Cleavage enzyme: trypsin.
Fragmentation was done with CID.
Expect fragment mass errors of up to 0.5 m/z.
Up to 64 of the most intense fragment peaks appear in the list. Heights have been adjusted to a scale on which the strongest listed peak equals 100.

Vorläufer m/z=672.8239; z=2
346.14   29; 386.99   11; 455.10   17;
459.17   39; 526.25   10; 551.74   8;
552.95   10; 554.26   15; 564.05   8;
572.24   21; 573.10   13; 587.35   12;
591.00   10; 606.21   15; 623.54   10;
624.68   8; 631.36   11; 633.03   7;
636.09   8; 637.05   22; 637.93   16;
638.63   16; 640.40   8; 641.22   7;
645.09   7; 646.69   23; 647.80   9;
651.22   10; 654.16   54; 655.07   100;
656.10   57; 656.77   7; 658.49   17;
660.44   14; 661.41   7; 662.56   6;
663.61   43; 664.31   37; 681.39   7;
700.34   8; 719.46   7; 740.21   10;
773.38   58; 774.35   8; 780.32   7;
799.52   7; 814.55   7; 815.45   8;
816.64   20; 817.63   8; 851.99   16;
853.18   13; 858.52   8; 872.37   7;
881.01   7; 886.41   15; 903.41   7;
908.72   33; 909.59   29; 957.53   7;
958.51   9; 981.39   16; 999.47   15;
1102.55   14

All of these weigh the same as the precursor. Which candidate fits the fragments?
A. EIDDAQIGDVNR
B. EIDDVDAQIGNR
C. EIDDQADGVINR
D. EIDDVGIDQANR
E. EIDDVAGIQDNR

EIDDVDAQIGNR, labeled B.

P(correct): 0.99
Labelled peaks: {"346.14": "y3", "455.10": "b4-H2O", "459.17": "y4", "551.74": "y10 2+", "554.26": "b5-H2O", "572.24": "b5", "587.35": "y5", "658.49": "y6", "663.61": "precursor-H2O 2+", "773.38": "y7", "774.35": "y7 isotope", "872.37": "y8", "886.41": "b8", "981.39": "b9-H2O", "999.47": "b9", "1102.55": "y10"}